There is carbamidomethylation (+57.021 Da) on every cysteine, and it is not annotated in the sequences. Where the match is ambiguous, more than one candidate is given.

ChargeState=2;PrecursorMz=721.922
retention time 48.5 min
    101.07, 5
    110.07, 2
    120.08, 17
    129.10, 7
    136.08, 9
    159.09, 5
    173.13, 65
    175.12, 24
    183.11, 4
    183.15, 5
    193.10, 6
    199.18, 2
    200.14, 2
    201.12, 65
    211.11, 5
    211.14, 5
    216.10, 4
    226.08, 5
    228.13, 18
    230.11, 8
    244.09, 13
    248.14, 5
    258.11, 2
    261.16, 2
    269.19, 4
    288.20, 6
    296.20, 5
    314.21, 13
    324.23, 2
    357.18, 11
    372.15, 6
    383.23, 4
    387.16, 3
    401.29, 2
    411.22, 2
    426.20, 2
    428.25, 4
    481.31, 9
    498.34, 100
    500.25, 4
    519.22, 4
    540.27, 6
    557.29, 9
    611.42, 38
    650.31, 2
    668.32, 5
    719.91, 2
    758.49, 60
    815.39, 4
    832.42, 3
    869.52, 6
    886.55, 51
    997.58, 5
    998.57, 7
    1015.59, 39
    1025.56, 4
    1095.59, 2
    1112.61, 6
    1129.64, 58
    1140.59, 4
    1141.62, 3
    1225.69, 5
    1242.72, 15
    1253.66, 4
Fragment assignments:
Q immonium	101.07
F immonium	120.08
a2	173.13
y1	175.12
b2-H2O	183.11
LP-CO internal	183.15
LN-CO internal	200.14
b2	201.12
LP internal	211.14
NE-CO internal	216.10
NE-H2O internal	226.08
LN internal	228.13
EQ-CO internal	230.11
NE internal	244.09
EQ internal	258.11
FL internal	261.16
y2	288.20
b3-H2O	296.20
b3	314.21
LPL internal	324.23
LNE internal	357.18
NEQ internal	372.15
y3	401.29
b4-NH3	411.22
b4	428.25
y4-NH3	481.31
y4	498.34
NEQF internal	519.22
b5-NH3	540.27
b5	557.29
y5	611.42
b6-NH3	668.32
y6	758.49
b7-NH3	815.39
b7	832.42
y7-NH3	869.52
y7	886.55
y8-H2O	997.58
y8-NH3	998.57
y8	1015.59
y9-NH3	1112.61
y9	1129.64
y10-NH3	1225.69
y10	1242.72
Plausible peptides: {"SLLNEQFLPLIR": "99%"}
Mods: none | Chemical formula: C67H111N17O18 | Explained intensity: 90% | Precursor neutral mass: 1441.829 Da

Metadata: Taxon: Homo sapiens. Experimental condition: run type: fraction series; strain: MHCC97H; material: cells; health: hepatocellular carcinoma; method: Q Exactive, data-dependent LC-MS/MS; fraction: fraction 17. Fragmentation type: HCD.